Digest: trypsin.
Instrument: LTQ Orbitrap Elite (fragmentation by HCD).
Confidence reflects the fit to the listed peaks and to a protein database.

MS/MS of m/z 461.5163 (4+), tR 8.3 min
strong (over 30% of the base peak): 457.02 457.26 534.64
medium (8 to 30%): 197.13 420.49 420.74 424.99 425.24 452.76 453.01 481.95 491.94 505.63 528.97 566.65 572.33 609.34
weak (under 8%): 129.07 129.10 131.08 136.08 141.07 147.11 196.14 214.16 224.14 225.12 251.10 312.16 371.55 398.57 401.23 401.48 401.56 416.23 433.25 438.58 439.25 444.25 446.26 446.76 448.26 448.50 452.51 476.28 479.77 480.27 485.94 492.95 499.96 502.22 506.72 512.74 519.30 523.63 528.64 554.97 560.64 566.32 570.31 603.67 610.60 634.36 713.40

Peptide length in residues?
Number of residues: 16.

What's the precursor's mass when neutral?
From (m/z − 1.00728) × 4 we get 1842.036 Da.

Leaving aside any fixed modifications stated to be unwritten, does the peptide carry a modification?
Modifications to report: none.

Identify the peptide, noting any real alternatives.
QLSALHRAPRPTRPDK, almost certain

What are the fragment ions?
y1+ 147.11
y6+ 713.40
y9++ 519.30
y10+++ 398.57
y11+++ 444.25
y12+++ 481.95
y13+++ 505.63
y14+++ 534.64
y14++++ 401.23
y15+++ 572.33
b15+++ 566.32
y1-H2O+ 129.10
b2-H2O+ 224.14
b2-NH3+ 225.12
b3-NH3+ 312.16
a2+ 214.16
parent-H2O++++ 457.02
parent-NH3++++ 457.26
y14++++ 13C 401.48